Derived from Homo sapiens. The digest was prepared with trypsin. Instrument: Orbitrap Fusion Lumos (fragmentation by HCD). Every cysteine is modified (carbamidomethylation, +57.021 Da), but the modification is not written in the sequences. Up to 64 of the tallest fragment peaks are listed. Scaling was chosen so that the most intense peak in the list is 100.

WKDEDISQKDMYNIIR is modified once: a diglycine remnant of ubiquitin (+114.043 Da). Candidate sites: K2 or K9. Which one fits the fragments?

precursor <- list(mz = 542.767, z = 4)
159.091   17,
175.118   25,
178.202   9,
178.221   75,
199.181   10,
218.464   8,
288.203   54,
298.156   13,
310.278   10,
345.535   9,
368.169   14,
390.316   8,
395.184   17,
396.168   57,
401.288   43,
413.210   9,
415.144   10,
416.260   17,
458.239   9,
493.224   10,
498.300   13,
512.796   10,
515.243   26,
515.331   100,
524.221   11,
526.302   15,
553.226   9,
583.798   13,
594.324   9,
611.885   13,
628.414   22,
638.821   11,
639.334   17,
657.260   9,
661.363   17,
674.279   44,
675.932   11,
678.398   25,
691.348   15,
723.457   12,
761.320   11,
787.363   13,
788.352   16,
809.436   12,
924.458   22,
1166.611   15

K9, not K2, is consistent with b5 at 674.279, y10²⁺ at 691.348 and y8 at 1166.611. The site is K9, that is, WKDEDISQK(gg)DMYNIIR.

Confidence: 0.99
Assigned peaks: 159.091 immonium W | 175.118 y1 | 288.203 y2 | 298.156 b2-NH3 | 401.288 y3 | 458.239 internal SQK(gg) | 498.300 y4-NH3 | 515.331 y4 | 583.798 y8²⁺ | 661.363 y5-NH3 | 674.279 b5 | 678.398 y5 | 691.348 y10²⁺ | 787.363 b6 | 809.436 y6 | 924.458 y7 | 1166.611 y8